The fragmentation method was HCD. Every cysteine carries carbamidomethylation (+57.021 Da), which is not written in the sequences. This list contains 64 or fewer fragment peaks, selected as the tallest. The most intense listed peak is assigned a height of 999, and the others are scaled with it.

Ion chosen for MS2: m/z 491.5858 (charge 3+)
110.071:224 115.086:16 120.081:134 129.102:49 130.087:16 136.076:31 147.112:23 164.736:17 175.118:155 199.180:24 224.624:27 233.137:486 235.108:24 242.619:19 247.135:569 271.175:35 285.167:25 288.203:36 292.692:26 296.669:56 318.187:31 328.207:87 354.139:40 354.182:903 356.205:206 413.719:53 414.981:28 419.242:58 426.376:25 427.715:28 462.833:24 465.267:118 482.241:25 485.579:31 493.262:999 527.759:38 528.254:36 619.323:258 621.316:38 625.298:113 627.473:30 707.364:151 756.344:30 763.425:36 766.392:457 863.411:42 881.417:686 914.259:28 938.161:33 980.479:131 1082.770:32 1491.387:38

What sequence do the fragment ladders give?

The 3+ precursor ion, m/z 491.5858, has neutral mass 1471.736 Da.

y ladder from the C-terminus, baseline water + proton = 19.018:
y1 175.118: +156.100 = R
y2 288.203: +113.085 = L/I
y3 419.242: +131.039 = M
y5 619.323: +200.081 = maybe A + E; order not shown
y6 766.392: +147.069 = F
y7 881.417: +115.025 = D
y8 980.479: +99.062 = V
Delta (MH+ - last y): 492.26 = residues left unassigned

The b series is read from the N-terminus and starts from a proton (1.007):
b2 285.167: +284.160 = maybe Q + R; order not shown
b3 356.205: +71.038 = A
b4 493.262: +137.057 = H
b6 707.364: +214.102 = maybe D + V; order not shown

Reading, N- to C-terminus: <gap 284.160>AHVDF<gap 200.081>MLR (unresolved stretches are given as masses). Mass does not tell L from I, so L stands for either.

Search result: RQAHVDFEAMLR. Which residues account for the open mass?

RQ weighs 284.160, for the gap of 284.160.
EA weighs 200.080, for the gap of 200.081.
Total: 1471.735 Da calculated, 1471.736 Da from the precursor.

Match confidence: 99%
Fragment annotation:
| m/z | ion |
|---|---|
| 110.071 | immonium H |
| 120.081 | immonium F |
| 175.118 | y1 |
| 247.135 | b4^2 |
| 271.175 | y2-NH3 |
| 285.167 | b2 |
| 288.203 | y2 |
| 296.669 | b5^2 |
| 328.207 | a3 |
| 354.182 | b6^2 |
| 356.205 | b3 |
| 419.242 | y3 |
| 427.715 | b7^2 |
| 465.267 | a4 |
| 482.241 | y8-NH3^2 |
| 485.579 | prec-H2O^3 |
| 493.262 | b4 |
| 527.759 | b9^2 |
| 619.323 | y5 |
| 707.364 | b6 |
| 766.392 | y6 |
| 863.411 | y7-H2O |
| 881.417 | y7 |
| 980.479 | y8 |